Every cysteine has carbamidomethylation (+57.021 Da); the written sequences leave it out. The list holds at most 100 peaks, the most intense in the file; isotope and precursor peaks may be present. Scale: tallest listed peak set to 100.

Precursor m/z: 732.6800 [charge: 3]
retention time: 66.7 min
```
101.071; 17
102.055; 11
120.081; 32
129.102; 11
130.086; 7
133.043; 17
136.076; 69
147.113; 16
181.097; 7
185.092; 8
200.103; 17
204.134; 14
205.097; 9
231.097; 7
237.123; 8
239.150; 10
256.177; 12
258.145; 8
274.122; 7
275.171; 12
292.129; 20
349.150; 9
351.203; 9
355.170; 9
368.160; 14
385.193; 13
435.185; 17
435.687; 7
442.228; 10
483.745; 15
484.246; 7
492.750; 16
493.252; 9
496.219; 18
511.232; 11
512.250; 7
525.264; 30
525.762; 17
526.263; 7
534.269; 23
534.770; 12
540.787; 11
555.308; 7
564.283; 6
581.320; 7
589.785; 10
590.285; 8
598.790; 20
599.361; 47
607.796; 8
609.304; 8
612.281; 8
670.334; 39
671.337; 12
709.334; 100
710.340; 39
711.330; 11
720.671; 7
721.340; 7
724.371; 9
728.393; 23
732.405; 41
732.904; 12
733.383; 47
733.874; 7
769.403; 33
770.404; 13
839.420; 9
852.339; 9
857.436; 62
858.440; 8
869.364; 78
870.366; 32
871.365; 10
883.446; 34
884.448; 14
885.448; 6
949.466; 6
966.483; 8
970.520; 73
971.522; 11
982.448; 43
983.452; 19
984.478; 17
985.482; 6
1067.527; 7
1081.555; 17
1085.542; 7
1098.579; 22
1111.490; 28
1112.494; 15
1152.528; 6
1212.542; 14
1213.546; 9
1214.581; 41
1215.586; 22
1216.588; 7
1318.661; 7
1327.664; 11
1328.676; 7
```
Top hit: VRPAMDVNTTEICPTCFGK
Reliability: confident, 99%
Mods: only the fixed ones; Calculated monoisotopic mass: 2195.0173 Da; Error: +0.4 ppm; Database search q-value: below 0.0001; Residues the ladder does not order: V1-R2, P3-M5
Identified fragments:
m/z 102.055: imm(E)
m/z 120.081: b2-NH3^2
m/z 129.102: y1-H2O
m/z 130.086: y1-NH3
m/z 133.043: imm(C(cam))
m/z 147.113: y1
m/z 204.134: y2
m/z 231.097: internal-TE
m/z 239.150: b2-NH3
m/z 256.177: b2
m/z 274.122: internal-IC
m/z 351.203: y3
m/z 355.170: y6^2
m/z 435.185: y7^2
m/z 435.687: y7^2 13C
m/z 442.228: b8^2
m/z 483.745: b9-H2O^2
m/z 484.246: b9-H2O^2 13C
m/z 492.750: b9^2
m/z 493.252: b9^2 13C
m/z 511.232: y4
m/z 534.269: b10-H2O^2
m/z 534.770: b10-H2O^2 13C
m/z 555.308: b5
m/z 598.790: b11-H2O^2
m/z 607.796: b11^2
m/z 612.281: y5
m/z 670.334: b6
m/z 671.337: b6 13C
m/z 709.334: y6
m/z 710.340: y6 13C
m/z 769.403: b7
m/z 770.404: b7 13C
m/z 852.339: y7-NH3
m/z 869.364: y7
m/z 870.366: y7 13C
m/z 871.365: y7 13C2
m/z 883.446: b8
m/z 884.448: b8 13C
m/z 885.448: b8 13C2
m/z 966.483: b9-H2O
m/z 982.448: y8
m/z 983.452: y8 13C
m/z 1067.527: b10-H2O
m/z 1085.542: b10
m/z 1111.490: y9
m/z 1112.494: y9 13C
m/z 1212.542: y10
m/z 1213.546: y10 13C
m/z 1214.581: b11
m/z 1215.586: b11 13C
m/z 1216.588: b11 13C2
m/z 1327.664: b12
m/z 1328.676: b12 13C
Probable second peptide in the scan: FGYQLEEPNIQK/2 at m/z 733.37, with b2 205.097, y2 275.171, b3 368.160, b4 496.219, b5 609.304, y6 728.393, y7 857.436, y8 970.520, y9 1098.579, y11 1318.661

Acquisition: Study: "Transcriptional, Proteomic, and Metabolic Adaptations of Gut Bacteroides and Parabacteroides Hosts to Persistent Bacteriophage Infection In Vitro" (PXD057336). Protein cleavage by trypsin. Acquisition: HCD on Orbitrap Exploris 480.